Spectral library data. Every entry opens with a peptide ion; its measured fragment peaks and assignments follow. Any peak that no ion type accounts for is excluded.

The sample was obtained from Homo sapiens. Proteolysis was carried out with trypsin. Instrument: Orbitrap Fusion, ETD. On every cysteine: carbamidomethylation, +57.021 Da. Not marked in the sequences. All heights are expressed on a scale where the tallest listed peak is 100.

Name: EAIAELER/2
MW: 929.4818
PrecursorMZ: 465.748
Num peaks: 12
288.14 3 z_2+
289.15 4 z_2+H+
401.23 39 z_3+
530.27 72 z_4+
546.29 3 y_4+
601.31 88 z_5+
617.33 17 y_5+
714.39 61 z_6+
730.41 35 y_6+
772.40 28 c_7-H+
773.40 47 c_7+
785.43 100 z_7+
Est. probability: 99%